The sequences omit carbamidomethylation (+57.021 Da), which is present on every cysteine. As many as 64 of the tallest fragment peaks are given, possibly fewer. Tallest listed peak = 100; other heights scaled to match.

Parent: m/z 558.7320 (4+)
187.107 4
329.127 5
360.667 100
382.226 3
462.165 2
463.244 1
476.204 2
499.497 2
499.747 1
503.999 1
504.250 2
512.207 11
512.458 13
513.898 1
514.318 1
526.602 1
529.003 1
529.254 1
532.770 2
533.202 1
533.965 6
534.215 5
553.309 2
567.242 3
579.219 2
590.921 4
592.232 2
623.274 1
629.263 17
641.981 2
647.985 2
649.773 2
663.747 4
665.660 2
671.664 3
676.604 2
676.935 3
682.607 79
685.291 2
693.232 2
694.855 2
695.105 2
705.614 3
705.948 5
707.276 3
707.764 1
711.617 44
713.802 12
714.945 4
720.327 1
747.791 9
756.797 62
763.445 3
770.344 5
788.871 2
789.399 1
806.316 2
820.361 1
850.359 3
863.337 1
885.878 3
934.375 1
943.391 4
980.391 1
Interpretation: VSCDACLGAYHYDPCCRK, probability 0.99
Modified residues: only the fixed ones
Mass error: -1.2 ppm
Share of listed intensity explained: 86%
Order not fixed by the main ion series: Y10-D13, C16-K18
Peak identities:
y5 2+ 360.67
y16 3+ 682.61
b13 2+ 756.80
y17 3+ 711.62
y15 3+ 629.26
y16 4+ 13C 512.46
y11 2+ 713.80
y16 4+ 512.21
b13-H2O 2+ 747.79
y17 4+ 533.97
y17 4+ 13C 534.22
y12 2+ 770.34
b3-H2O 329.13
y14 3+ 590.92
b2 187.11
y15 2+ 943.39
y13 2+ 850.36
y13 3+ 567.24
y14 2+ 885.88
y10 2+ 685.29
b6 693.23
b4 462.17
y9 2+ 649.77
y11 3+ 476.20
b7 806.32
internal YHYD 579.22
y4 623.27
y3 463.24
b9 934.38
y5 720.33
y12 3+ 513.90
b5 533.20
b8 863.34

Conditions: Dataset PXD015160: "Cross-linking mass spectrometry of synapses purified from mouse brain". Sample organism: Mus musculus. Experimental condition: material: hippocampal synaptosomes; treatment: DSSO cross-linking. The digest was prepared with trypsin. Fragmentation was carried out by CID, with LTQ Orbitrap as the instrument.